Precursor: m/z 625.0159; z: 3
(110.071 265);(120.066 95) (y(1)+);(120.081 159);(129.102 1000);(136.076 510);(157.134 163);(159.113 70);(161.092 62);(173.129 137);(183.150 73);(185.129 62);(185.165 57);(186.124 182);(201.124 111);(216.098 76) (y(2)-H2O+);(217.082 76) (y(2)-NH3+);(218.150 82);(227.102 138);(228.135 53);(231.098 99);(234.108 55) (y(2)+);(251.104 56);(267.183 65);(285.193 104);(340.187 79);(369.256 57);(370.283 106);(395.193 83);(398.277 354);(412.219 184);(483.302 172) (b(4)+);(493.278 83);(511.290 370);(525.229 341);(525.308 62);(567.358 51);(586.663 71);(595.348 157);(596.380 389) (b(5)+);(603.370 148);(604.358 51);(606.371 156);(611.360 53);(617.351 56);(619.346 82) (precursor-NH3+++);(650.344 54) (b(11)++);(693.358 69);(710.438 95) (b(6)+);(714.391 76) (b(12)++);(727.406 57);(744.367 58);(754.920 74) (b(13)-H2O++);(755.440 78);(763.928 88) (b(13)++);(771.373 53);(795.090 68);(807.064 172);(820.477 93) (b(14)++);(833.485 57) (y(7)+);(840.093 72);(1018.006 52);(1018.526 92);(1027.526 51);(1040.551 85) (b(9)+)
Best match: RNVLLNNSEKMKVINT
P(correct): 99%
Other candidates: nothing close
Calculated monoisotopic mass: 1872.0251 Da; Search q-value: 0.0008; Protein's organism: Homo sapiens

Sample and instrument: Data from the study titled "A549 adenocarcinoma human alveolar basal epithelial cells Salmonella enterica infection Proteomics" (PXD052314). The study's record names Escherichia coli and Homo sapiens. The study asks whether proteasome-derived peptides act as antimicrobial defense peptides and how proteasome composition changes during bacterial infection. A549 lung epithelial cells were infected with Salmonella enterica for 1 or 4 hours in triplicate and analysed by whole-cell shotgun proteomics, peptidomics of proteasome-derived peptides (MAPP) and proteasome pull-down proteomics. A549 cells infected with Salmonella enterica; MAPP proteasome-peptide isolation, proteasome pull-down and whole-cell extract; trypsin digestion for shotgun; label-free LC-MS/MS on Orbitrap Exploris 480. Sample conditions: strain: A549; material: cells. Protease treatment was omitted before the peptides were measured. Tandem mass spectra were obtained on Orbitrap Exploris 480 by means of HCD fragmentation.